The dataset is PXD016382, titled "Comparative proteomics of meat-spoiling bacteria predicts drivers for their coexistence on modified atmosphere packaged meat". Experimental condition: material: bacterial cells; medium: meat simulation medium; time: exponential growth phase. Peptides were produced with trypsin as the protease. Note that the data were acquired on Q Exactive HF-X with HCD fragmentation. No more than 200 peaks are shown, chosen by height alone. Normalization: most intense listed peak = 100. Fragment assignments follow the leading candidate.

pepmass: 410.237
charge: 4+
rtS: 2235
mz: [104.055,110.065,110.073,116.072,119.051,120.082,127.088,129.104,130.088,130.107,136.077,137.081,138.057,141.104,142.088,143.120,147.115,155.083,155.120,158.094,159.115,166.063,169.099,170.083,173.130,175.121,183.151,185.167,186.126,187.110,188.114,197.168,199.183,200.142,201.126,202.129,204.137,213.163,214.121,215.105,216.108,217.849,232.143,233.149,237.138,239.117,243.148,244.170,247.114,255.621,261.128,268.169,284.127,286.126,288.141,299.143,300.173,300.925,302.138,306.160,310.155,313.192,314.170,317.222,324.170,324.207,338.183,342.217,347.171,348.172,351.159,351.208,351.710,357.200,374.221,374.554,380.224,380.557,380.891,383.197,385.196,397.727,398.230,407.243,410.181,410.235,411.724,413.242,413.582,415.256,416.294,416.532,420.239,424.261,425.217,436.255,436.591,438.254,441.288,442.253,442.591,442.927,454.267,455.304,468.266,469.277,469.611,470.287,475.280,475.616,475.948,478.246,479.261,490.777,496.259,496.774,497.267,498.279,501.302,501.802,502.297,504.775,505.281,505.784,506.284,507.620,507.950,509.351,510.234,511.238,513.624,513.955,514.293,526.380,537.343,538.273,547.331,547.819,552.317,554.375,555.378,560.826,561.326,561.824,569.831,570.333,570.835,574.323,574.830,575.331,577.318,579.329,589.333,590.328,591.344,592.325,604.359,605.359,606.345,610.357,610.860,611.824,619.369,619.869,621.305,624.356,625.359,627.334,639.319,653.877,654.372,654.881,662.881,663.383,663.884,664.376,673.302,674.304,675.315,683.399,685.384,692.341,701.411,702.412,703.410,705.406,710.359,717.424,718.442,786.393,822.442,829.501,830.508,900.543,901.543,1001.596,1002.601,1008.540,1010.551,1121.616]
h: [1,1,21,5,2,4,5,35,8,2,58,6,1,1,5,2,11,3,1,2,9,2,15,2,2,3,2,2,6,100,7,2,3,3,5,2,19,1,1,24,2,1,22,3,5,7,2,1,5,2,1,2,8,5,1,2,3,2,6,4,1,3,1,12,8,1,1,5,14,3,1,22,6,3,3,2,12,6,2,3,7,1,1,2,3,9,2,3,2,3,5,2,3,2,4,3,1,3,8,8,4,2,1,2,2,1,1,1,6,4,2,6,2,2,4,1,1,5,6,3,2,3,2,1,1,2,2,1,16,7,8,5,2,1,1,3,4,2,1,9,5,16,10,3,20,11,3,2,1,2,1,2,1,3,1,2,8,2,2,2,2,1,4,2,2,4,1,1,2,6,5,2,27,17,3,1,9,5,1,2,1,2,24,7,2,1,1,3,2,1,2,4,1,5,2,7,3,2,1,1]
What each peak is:
mz,ion
104.055,imm(M)
110.073,imm(H)
127.088,internal PG-CO
129.104,y1-H2O
130.088,y1-NH3
130.107,y1-H2O isotope
147.115,y1
155.083,internal PG
159.115,y3++
185.167,internal VI-CO
186.126,y2-H2O
187.110,a2
188.114,a2 isotope
200.142,internal AK
204.137,y2
213.163,internal VI
215.105,b2
216.108,b2 isotope
237.138,internal VH
239.117,internal HT
284.127,internal DVS-H2O
286.126,internal PGM
288.141,internal GMV
302.138,internal DVS
306.160,internal SVH-H2O
310.155,internal HTA
317.222,y3
324.170,internal SVH
351.208,y7++
351.710,y7++ isotope
380.224,y11+++
380.557,y11+++ isotope
380.891,y11+++ 2nd isotope
383.197,b4-H2O
385.196,internal PGMV
410.235,p++++
413.242,y12+++
415.256,y8++
416.294,y4
425.217,internal SVHT
438.254,internal HTAK
442.253,y13+++
442.591,y13+++ isotope
442.927,y13+++ 2nd isotope
475.280,y14+++
475.616,y14+++ isotope
475.948,y14+++ 2nd isotope
498.279,internal PGMVI
501.302,y10++
501.802,y10++ isotope
513.624,y15+++
513.955,y15+++ isotope
514.293,y15+++ 2nd isotope
547.331,y5
560.826,y11-H2O++
561.326,y11-H2O++ isotope
561.824,y11-H2O++ 2nd isotope
569.831,y11++
570.333,y11++ isotope
570.835,y11++ 2nd isotope
604.359,y6
605.359,y6 isotope
610.357,y12-H2O++
610.860,y12-H2O++ isotope
611.824,b12++
619.369,y12++
619.869,y12++ isotope
653.877,y13-H2O++
662.881,y13++
663.383,y13++ isotope
663.884,y13++ 2nd isotope
701.411,y7
702.412,y7 isotope
703.410,y7 2nd isotope
829.501,y8
830.508,y8 isotope
900.543,y9
901.543,y9 isotope
1001.596,y10
1002.601,y10 isotope
1121.616,y11-NH3
Peptide call: VDVSVHTAKPGMVIGK [99%]
Intensity explained: 62%
Cleavages seen: 15 of 15
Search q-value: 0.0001
From protein: Small ribosomal subunit protein uS3 (rpsC, A0AB35G0I9)
Residues: 65-80
Order not shown by the fragments: none
Likely interfering peptide: KNVVLYYDGR (3+), giving y1 175.121, y2 232.143, b2 243.148, b3 342.217, y3 347.171, b4 441.288, y4 510.234, b5 554.375, y5 673.302, y6 786.393